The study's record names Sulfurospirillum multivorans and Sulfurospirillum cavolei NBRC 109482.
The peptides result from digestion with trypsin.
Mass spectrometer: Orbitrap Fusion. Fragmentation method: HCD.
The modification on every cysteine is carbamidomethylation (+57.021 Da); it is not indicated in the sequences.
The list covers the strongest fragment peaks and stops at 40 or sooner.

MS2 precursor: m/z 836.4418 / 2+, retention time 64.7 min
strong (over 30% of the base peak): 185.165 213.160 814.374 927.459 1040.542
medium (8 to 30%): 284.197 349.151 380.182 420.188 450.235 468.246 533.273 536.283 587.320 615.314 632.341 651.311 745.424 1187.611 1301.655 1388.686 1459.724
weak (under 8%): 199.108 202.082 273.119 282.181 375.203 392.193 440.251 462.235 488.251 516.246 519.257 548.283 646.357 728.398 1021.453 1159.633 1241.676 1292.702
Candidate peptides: {"VLASNFIIYDRPTY": "99%"}
Formula: C79H118N18O22; Precursor mass error: +1.3 ppm; Share of listed intensity explained: 89%; Source protein: Serine hydroxymethyltransferase (glyA1, A0AA86ALX2); Position in protein: 402-415; Residues whose order the peaks leave open: V1-L2, P12-Y14
Peaks accounted for: 380.182 (y3); 536.283 (y4); 651.311 (y5); 814.374 (y6); 927.459 (y7); 1040.542 (y8); 1187.611 (y9); 1301.655 (y10); 1388.686 (y11); 1459.724 (y12); 213.160 (b2); 284.197 (b3); 632.341 (b6); 745.424 (b7); 1292.702 (b11); 519.257 (y4-NH3); 468.246 (b5-NH3); 615.314 (b6-NH3); 728.398 (b7-NH3); 185.165 (a2); 199.108 (int. PT); 202.082 (int. SN); 273.119 (int. ASN); 349.151 (int. SNF); 375.203 (int. NFI); 420.188 (int. ASNF); 462.235 (int. SNFI); 548.283 (int. IYDR)